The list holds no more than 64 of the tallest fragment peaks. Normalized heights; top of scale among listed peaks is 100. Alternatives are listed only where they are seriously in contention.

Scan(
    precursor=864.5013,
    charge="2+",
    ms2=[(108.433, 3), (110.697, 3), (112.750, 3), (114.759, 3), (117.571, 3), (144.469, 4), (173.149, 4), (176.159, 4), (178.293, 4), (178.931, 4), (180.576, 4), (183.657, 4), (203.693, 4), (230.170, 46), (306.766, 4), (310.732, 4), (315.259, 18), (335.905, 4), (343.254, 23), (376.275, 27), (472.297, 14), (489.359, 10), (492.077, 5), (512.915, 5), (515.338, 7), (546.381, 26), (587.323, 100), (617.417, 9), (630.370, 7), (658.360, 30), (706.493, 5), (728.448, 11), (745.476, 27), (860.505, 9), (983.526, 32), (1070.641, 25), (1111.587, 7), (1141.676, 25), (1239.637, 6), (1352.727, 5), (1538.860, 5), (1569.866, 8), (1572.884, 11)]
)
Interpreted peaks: y1 +K[TMT6plex] = 376.275 | y2 +L = 489.359 | y3 +G = 546.381 | y4 +A = 617.417 | y5 +Q = 745.476 | y6 +D = 860.505 | y8 +PL = 1070.641 | y9 +A = 1141.676 | b1 +[TMT6plex]-L = 343.254 | b2 +E = 472.297 | b3 +D = 587.323 | b4 +A = 658.360 | b7 +PLD = 983.526 | b8 +Q = 1111.587 | b10 +AG = 1239.637 | b11 +L = 1352.727 | y5-NH3 = 728.448 | a1 = 315.259 | intact tag = 230.170
Candidate: [TMT6plex]-LEDAPLDQAGLK[TMT6plex] (confidence 0.99)
PTMs: a TMT 6/10/11-plex tag on the N-terminus and a TMT 6/10/11-plex tag on K12 | Monoisotopic mass: 1726.9871 Da | Bonds covered: 10 of 11

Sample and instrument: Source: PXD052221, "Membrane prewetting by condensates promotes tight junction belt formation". The origin of the sample is Canis lupus familiaris. Enzyme: trypsin. Analysis was carried out on Orbitrap Fusion Lumos.